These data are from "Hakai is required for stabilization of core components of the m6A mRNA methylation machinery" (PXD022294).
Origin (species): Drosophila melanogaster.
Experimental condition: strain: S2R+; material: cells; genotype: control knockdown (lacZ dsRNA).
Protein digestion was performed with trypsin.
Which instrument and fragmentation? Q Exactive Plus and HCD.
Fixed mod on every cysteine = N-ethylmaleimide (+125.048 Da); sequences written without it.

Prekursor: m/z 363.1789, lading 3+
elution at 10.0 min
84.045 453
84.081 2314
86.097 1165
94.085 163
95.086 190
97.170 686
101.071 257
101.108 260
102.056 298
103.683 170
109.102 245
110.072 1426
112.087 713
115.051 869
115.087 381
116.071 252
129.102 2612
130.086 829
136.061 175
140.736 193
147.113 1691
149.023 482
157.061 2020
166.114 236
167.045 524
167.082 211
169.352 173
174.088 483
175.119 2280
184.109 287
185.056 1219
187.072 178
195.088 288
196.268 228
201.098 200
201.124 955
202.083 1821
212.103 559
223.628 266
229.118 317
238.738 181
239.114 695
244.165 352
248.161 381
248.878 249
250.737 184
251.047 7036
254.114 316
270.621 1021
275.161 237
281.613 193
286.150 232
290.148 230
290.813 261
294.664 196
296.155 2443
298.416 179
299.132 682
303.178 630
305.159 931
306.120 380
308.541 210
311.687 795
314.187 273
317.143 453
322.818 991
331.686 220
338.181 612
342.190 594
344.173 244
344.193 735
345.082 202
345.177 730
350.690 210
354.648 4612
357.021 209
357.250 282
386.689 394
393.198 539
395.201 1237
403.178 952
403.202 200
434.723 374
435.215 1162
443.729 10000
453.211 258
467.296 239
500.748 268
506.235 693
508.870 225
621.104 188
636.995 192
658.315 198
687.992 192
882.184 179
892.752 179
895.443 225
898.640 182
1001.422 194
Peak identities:
175.119: y1
166.114: y2++
294.664: y5++
338.181: y6++
395.201: y7++
443.729: y8++
296.155: y8+++
500.748: y9++
202.083: b2
299.132: b3
286.150: y5-NH3++
386.689: y7-NH3++
434.723: y8-H2O++
435.215: y8-NH3++
185.056: b2-NH3
174.088: a2
84.045: immonium E-H2O
102.056: immonium E
112.087: immonium R-NH3
Top hit: SNPNSEAGRR [confident]
Modified residues: none
Share of listed intensity explained: 34%
Bond coverage: 7 of 9
From protein: Rhea, isoform B (rhea, Q9VSL8)
Protein positions: 2453-2462
Organism: Drosophila melanogaster
Residues the ladder does not order: E6-G8